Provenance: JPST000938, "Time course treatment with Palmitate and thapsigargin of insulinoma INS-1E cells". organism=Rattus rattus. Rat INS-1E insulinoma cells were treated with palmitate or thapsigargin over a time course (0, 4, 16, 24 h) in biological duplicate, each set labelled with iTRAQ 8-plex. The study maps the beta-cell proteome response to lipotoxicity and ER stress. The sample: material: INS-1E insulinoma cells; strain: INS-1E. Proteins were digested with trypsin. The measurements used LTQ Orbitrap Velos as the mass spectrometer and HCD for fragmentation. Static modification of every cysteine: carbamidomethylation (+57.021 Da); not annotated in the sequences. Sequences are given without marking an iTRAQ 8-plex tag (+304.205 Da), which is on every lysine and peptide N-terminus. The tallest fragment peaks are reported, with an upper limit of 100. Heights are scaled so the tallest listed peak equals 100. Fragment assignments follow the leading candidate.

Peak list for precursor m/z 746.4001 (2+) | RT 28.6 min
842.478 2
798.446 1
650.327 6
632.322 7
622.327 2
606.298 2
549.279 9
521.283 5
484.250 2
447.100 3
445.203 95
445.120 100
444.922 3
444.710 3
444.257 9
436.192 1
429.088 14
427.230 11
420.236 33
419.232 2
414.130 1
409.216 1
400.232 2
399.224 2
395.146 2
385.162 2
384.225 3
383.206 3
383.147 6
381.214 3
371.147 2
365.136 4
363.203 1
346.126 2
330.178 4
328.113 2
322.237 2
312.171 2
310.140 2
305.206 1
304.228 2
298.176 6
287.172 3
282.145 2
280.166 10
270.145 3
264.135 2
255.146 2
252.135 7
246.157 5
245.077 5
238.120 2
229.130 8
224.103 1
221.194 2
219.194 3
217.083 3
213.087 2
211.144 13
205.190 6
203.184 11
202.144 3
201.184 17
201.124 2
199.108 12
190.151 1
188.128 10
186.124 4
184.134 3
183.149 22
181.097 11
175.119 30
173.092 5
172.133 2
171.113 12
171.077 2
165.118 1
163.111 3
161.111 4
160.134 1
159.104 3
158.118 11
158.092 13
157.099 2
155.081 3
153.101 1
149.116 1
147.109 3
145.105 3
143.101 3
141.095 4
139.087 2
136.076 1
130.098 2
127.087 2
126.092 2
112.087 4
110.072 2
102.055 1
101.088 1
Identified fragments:
102.055	immonium E
112.087	immonium R-NH3
158.092	y1-NH3
175.119	y1
229.130	y2-NH3
246.157	y2
252.135	internal-PTA-H2O
270.145	internal-PTA
280.166	internal-PLS-H2O
298.176	internal-PLS
330.178	y3-NH3
399.224	internal-TPLS
420.236	b1
427.230	y4-NH3
444.257	y4
521.283	a2
549.279	b2
622.327	a3
632.322	y6
650.327	b3
842.478	y8
Possible peptides:
1. DETPLSTPTAR, confident
Modified residues: only the fixed ones
Chemical formula: C56[13C]7H106N17[15N]O23
Precursor mass error: -1.8 ppm
Bond coverage: 7 of 10
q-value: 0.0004
Measured neutral mass: 1490.786 Da